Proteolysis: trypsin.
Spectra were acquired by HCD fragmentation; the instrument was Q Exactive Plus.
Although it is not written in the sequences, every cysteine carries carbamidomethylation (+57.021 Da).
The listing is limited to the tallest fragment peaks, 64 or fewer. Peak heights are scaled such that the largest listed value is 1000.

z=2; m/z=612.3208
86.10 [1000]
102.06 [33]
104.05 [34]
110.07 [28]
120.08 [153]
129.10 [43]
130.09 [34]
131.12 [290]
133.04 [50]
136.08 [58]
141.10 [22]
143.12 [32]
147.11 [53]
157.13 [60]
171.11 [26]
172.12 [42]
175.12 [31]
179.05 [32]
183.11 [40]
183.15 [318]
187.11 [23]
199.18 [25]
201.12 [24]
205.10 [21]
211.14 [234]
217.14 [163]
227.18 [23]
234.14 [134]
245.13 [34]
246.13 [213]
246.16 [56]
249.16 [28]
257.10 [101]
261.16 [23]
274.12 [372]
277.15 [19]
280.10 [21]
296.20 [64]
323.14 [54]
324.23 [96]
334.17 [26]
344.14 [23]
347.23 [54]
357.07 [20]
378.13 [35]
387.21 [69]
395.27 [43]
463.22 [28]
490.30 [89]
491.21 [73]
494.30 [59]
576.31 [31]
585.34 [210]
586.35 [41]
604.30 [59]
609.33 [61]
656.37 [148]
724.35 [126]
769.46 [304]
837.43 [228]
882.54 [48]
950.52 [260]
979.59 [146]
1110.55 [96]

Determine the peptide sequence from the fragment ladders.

Precursor: m/z 612.3208; charge: 2+; neutral mass: 1222.627 Da.

Reading from the C-terminal end, the y series starts at water plus a proton (19.018):
y1 147.11: +128.09 = K
y2 234.14: +87.03 = S
y3 347.23: +113.09 = L/I
y4 494.30: +147.07 = F
y5 609.33: +115.03 = D
y6 724.35: +115.02 = D
y7 837.43: +113.08 = L/I
y8 950.52: +113.09 = L/I
y9 1110.55: +160.03 = C(+57.02)
Beyond the last y ion, up to the whole peptide (MH+): 113.08 = L/I

b ladder, read from the N-terminal end, beginning with a proton (1.007):
b2 274.12: +273.11 = perhaps C(+57.02) + L/I, or S + W (order unknown)
b3 387.21: +113.09 = L/I

With a calculated mass of 1222.627 Da, ICLLDDFISK is the matched peptide. Caveat: nothing in these steps tells L from I.

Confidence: 99%
Annotated peaks: 86.10 (immonium L/I), 120.08 (immonium F), 129.10 (y1-H2O), 130.09 (y1-NH3), 133.04 (immonium C(cam)), 147.11 (y1), 183.11 (int(IS-H2O)), 199.18 (int(LL-CO)), 201.12 (int(IS)), 227.18 (int(LL)), 234.14 (y2), 246.13 (a2), 261.16 (int(FI)), 274.12 (b2), 344.14 (int(LDD)), 347.23 (y3), 378.13 (int(DDF)), 387.21 (b3), 463.22 (int(DFIS)), 491.21 (int(LDDF)), 494.30 (y4), 609.33 (y5), 724.35 (y6), 837.43 (y7), 950.52 (y8), 1110.55 (y9)